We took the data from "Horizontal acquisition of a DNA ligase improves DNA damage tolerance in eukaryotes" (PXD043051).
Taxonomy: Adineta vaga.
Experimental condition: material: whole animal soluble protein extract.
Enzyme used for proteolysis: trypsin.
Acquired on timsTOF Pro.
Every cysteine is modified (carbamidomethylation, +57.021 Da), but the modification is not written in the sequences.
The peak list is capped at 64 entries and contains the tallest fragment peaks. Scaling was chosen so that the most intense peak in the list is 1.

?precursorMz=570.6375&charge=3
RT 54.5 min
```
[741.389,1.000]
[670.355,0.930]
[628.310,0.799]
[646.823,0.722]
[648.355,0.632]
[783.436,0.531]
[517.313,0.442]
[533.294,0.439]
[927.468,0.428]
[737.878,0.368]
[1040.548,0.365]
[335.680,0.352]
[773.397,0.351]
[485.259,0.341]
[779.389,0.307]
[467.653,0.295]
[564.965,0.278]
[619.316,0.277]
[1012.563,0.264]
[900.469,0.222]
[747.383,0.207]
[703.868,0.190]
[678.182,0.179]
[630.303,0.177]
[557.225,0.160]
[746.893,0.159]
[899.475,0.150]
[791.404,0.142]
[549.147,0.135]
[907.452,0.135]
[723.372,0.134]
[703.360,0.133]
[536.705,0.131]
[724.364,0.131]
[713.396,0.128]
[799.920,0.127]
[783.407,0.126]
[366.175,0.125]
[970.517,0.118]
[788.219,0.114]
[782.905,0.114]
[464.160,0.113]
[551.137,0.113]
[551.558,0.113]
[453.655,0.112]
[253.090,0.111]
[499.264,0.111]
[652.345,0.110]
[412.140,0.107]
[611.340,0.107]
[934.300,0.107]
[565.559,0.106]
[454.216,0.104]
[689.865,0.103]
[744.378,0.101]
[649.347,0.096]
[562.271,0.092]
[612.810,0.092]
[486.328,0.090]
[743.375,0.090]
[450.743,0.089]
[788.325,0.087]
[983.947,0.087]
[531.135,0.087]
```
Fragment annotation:
mz,ion
533.294,y(5)
670.355,y(6) +H
335.680,y(6)^2
783.436,y(7) +L
485.259,y(8)^2 +W
499.264,b(4)
628.310,b(5) +E
741.389,b(6) +L
927.468,b(7) +W
1040.548,b(8) +L
646.823,b(10)^2 +HD
703.360,b(11)^2 +I
746.893,b(12)^2 +S
652.345,y(6)-H2O
723.372,b(6)-H2O
724.364,b(6)-NH3
737.878,b(12)-H2O^2
773.397,b(13)-H2O^2
713.396,a(6)
899.475,a(7)
1012.563,a(8)
564.965,prec-NH3^3
366.175,int(LHD)
703.868,b(11)^2 isotope
Proposed peptide: NRIDELWLHDISAK [firm, 99%]
Modified residues: none; Elemental formula: C76H120N22O23; Theoretical neutral mass: 1708.8897 Da; Share of listed intensity explained: 58%; Bonds covered: 9 of 13; Termini: one end was not made by the enzyme